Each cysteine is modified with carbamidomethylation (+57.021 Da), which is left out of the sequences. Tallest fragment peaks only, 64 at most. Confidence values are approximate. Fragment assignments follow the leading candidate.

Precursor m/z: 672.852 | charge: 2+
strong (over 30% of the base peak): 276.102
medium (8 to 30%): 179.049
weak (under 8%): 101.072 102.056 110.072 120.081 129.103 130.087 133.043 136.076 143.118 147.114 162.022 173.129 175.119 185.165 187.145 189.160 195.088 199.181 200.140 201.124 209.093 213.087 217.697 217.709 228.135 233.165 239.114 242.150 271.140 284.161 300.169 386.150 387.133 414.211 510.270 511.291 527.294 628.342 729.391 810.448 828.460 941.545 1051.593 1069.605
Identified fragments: 179.049 is y1; 276.102 is y2; 300.169 is b2; 414.211 is b3; 527.294 is b4; 628.342 is b5; 729.391 is b6; 828.460 is b7; 941.545 is b8; 1069.605 is b9; 386.150 is y3-H2O; 387.133 is y3-NH3; 510.270 is b4-NH3; 810.448 is b7-H2O; 1051.593 is b9-H2O; 173.129 is TV-CO internal; 200.140 is NI-CO internal; 201.124 is TV internal; 228.135 is NI internal; 242.150 is LQ internal; 101.072 is Q immonium; 133.043 is C(cam) immonium
Top candidate: GK[GG]NITTVLQPC
Estimated probability: 0.99
Chemical formula: C56H97N17O19S
Explained intensity: 79%
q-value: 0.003
Specificity: one end was not made by the enzyme

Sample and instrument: Material from Homo sapiens was analysed. Experimental condition: strain: U2OS; material: cells; treatment: MG132 (proteasome inhibitor); dose: 10 µM; time: 4 h; medium: DMEM with 10% fetal bovine serum; extract: diGly (K-ε-GG) antibody enrichment; fraction: pool P2. Enzyme: trypsin. Instrument: Q Exactive, HCD.